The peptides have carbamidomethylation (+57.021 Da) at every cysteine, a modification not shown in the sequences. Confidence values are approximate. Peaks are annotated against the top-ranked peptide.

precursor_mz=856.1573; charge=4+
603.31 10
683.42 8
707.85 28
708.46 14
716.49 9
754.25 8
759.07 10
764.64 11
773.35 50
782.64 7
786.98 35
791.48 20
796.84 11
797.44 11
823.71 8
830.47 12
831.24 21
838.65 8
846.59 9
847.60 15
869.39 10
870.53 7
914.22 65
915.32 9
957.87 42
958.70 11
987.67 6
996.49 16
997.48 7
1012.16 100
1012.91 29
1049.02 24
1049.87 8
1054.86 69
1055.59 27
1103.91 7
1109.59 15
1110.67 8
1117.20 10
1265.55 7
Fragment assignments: 1012.16 is y26^3+ | 1054.86 is y27^3+ | 914.22 is y24^3+ | 773.35 is y20^3+ | 957.87 is y25^3+ | 796.84 is y21^3+ | 869.39 is y7 | 838.65 is y15^2+ | 683.42 is b5 | 870.53 is y7 13C | 1265.55 is y11
Suggested sequence: LFQYMYSTAPRPQYTGHDSPLVGYMDIDR 0.95
Mods: none
Theoretical neutral mass: 3420.5907 Da
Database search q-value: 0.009
Measured neutral mass: 3420.600 Da

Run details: The sample analysed here came from Magallana gigas. Recorded for this sample: material: gill mitochondria; extract: phosphoprotein-enriched mitochondrial proteins. The proteins were cleaved with trypsin. Expect fragment mass errors of up to 0.5 m/z.